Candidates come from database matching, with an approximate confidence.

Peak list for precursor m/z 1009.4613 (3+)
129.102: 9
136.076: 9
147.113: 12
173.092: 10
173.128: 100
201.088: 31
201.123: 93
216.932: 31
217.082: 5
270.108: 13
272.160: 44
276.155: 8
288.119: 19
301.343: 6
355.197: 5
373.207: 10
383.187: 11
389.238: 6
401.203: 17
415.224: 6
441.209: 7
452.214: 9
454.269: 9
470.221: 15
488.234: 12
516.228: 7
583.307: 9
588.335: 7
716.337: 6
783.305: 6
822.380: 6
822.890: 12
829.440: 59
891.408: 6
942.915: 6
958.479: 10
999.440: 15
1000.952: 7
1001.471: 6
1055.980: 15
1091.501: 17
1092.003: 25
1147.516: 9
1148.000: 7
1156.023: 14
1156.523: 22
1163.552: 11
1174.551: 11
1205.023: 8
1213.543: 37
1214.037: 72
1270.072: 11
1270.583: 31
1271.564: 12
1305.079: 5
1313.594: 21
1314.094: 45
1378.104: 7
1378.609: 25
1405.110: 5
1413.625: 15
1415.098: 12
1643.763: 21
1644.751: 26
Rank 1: SLAESIDEALNCHPSGPMSEEPGSAQLEK
Confidence: almost certain, 99%
PTMs: none; Calculated monoisotopic mass: 3025.3645 Da; Mass error: -0.8 ppm; Explained intensity: 82%; Taxon: Mus musculus; Neutral mass: 3025.362 Da; Order not fixed by the main ion series: S1-L2, N11-H13, P14-M18, S19-E20, G23-S24, A25-Q26
Fragment assignments: y1-H2O 129.102; y1 147.113; internal-AE-CO 173.092; a2 173.128; internal-AE 201.088; b2 201.123; internal-ES 217.082; internal-AES-H2O 270.108; b3 272.160; y2 276.155; internal-AES 288.119; a4 373.207; b4-H2O 383.187; y3 389.238; b4 401.203; y8 2+ 415.224; internal-PGSAQ 441.209; b5-H2O 470.221; b5 488.234; b6-H2O 583.307; y5 588.335; b7 716.337; y16 2+ 822.380; y8 829.440; y9 958.479; y19 2+ 999.440; y20 2+ 1055.980; y21 2+ 1091.501; y21 2+ 13C 1092.003; y22-NH3 2+ 1147.516; b22 2+ 1148.000; y22 2+ 1156.023; y22 2+ 13C 1156.523; y11 1174.551; y23-NH3 2+ 1205.023; y23 2+ 1213.543; y23 2+ 13C 1214.037; y24 2+ 1270.072; y24 2+ 13C 1270.583; y25-NH3 2+ 1305.079; y25 2+ 1313.594; y25 2+ 13C 1314.094; y26 2+ 1378.104; y27-NH3 2+ 1405.110; y27 2+ 1413.625; y16 1643.763

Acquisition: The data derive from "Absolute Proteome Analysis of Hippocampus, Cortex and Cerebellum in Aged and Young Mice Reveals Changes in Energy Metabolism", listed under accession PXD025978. The sample was sourced from Mus musculus. Sample details: strain: C57BL/10J; extract: SDS lysate, MED FASP LysC and trypsin digest. Digestion enzyme: trypsin. The spectra come from Q Exactive HF, and fragmentation was by HCD.